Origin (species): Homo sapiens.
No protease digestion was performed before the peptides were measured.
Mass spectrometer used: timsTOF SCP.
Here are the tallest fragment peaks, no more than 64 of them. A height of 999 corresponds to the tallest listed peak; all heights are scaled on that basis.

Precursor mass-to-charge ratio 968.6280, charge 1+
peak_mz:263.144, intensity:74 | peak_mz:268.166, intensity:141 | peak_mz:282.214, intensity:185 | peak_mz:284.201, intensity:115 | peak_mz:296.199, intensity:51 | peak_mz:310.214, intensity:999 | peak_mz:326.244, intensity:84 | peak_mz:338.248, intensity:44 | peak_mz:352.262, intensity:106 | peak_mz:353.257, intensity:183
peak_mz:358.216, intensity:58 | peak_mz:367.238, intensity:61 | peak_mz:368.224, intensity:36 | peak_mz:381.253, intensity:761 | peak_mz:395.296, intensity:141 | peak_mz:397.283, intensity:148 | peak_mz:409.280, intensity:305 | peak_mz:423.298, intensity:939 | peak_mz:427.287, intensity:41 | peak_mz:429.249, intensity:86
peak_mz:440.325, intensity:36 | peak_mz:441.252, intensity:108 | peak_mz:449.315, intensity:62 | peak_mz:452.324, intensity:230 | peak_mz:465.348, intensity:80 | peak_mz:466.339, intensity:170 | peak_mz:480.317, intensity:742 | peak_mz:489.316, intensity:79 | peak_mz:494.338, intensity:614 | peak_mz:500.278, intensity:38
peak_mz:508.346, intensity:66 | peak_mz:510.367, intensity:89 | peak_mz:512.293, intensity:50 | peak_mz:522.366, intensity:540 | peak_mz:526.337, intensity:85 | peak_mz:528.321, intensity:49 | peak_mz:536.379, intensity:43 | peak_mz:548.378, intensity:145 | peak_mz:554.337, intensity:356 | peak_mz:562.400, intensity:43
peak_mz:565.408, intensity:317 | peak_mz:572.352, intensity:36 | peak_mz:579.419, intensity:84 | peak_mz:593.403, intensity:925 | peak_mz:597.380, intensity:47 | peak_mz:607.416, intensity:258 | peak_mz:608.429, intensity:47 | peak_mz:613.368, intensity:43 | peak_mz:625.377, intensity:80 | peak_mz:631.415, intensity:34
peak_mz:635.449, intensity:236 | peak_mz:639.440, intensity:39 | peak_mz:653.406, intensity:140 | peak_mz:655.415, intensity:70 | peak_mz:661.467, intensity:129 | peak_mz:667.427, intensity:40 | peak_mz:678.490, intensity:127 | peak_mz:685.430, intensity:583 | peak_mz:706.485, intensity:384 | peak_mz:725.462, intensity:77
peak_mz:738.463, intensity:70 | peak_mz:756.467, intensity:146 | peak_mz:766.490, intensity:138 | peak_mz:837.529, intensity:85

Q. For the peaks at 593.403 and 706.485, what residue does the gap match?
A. The interval measures 113.082 and matches leucine or isoleucine (L/I), residue mass 113.084.

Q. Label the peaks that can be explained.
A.
m/z 263.14: y2 +ML
m/z 489.32: y4 +IL
m/z 685.43: y6 +PV
m/z 756.47: y7 +A
m/z 284.20: b3 +VLA
m/z 381.25: b4 +P
m/z 480.32: b5 +V
m/z 593.40: b6 +I
m/z 706.49: b7 +L
m/z 837.53: b8 +M
m/z 358.22: y3-H2O
m/z 353.26: a4
m/z 452.32: a5
m/z 565.41: a6
m/z 678.49: a7
m/z 268.17: internal APV
m/z 310.21: internal PVI
m/z 326.24: internal VIL
m/z 423.30: internal PVIL
m/z 554.34: internal PVILM

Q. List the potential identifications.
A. VLAPVILML
ID confidence: confident, 99%
Alternative assignments: none

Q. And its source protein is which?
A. ATP-binding cassette sub-family C member 3 (ABCC3, O15438), residues 1082 to 1090.